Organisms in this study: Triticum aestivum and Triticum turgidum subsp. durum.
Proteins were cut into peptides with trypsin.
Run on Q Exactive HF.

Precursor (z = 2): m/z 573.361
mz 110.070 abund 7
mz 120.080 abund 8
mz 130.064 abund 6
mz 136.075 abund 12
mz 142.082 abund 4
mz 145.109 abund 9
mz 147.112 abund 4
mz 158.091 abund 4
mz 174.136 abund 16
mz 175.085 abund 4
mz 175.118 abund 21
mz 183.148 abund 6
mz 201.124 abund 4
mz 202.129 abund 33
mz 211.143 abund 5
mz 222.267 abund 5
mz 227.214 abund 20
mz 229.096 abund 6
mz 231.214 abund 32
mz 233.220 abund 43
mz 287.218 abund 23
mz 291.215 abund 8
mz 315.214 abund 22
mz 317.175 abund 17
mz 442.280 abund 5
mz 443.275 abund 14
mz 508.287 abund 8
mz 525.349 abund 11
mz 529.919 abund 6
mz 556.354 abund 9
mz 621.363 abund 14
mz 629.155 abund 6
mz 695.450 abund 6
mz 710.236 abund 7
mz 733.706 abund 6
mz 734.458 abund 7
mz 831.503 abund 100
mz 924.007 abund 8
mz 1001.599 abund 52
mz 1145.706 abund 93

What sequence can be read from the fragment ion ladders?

The 2+ precursor at m/z 573.361 corresponds to a neutral mass of 1144.707 Da.

y series (read from the C-terminus; start 19.018, water plus a proton):
y1 175.118: +156.100 = R
y ion 508.287: +333.169 = residues left unassigned
y ion 621.363: +113.076 = L/I
y ion 734.458: +113.095 = L/I
y ion 831.503: +97.045 = P
Final y -> MH+: 314.21 = a gap that fits A + V, or G + L/I, after taking off the terminal +144.10 (order open)

The b-ion series, read from the N-terminus, with a start of 1.007 (one proton):
b1 202.129: +201.122 = G with the terminal +144.10
b2 315.214: +113.085 = L/I
b4 525.349: +210.135 = a gap that fits L/I + P (order open)
b6 695.450: +170.101 = a gap that fits A + V, or G + L/I (order open)
MH+ - H2O - last b ion: 432.25 = residues left unassigned

The complement of y 508.287 lies 57.02 from b 695.450: G
The complement of y 175.118 lies 276.15 from b 695.450: a gap that fits L/I + Y (order open)

Combined: (+144.10)-GLPLLG<gap 276.15>R. These steps give only the mass of each gap. Mass does not tell L from I, so L stands for either.

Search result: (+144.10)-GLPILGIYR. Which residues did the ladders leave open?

The gap of 276.15 is IY, calculated 276.147.
Peptide mass: 1144.709 Da (calculated).

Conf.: 99%
Peak identities:
136.075  immonium Y
145.109  cleaved tag
158.091  y1-NH3
174.136  a1
175.118  y1
183.148  LP-CO internal
202.129  b1
211.143  LP internal
287.218  a2
315.214  b2
508.287  y4
525.349  b4
621.363  y5
695.450  b6
734.458  y6
831.503  y7
1145.706  precursor